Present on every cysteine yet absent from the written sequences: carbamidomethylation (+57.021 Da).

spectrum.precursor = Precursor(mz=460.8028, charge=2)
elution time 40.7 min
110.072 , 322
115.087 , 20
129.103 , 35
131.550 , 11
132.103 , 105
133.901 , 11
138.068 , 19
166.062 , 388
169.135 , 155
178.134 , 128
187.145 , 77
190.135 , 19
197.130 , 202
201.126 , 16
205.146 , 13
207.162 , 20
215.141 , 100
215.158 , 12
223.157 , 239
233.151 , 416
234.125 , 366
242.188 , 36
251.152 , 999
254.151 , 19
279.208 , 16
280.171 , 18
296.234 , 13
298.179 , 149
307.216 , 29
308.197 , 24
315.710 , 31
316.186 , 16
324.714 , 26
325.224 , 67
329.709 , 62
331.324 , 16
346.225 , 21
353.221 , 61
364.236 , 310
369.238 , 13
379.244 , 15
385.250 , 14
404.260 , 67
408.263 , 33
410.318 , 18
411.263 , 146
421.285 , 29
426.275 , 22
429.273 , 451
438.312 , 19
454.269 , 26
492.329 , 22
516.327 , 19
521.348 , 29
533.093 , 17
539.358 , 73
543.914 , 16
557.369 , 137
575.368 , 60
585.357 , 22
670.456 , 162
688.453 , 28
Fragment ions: imm. H = 110.072, y1 = 132.103, int(PV-CO) = 169.135, int(PV) = 197.130, int(VT) = 201.126, y2-H2O = 215.141, a2 = 223.157, y2 = 233.151, int(LK) = 242.188, b2 = 251.152, int(PVT) = 298.179, int(KPV) = 325.224, b3-H2O = 346.225, b3 = 364.236, y7(2+) = 404.260, y4-H2O = 411.263, int(KPVT) = 426.275, y4 = 429.273, int(LKPV) = 438.312, b4 = 492.329, y5-H2O = 539.358, y5 = 557.369, y6 = 670.456, b6 = 688.453
Peptide: IHLKPVTL [almost certain]
Molecular formula: C44H77N11O10 | Precursor mass error: +6.0 ppm | Share of listed intensity explained: 71% | Bonds covered: 6 of 7 | Species: Homo sapiens | Precursor neutral mass: 919.591 Da | Order taken from the database: P5-V6

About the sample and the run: The sample is from Homo sapiens. How were the ions fragmented? By HCD.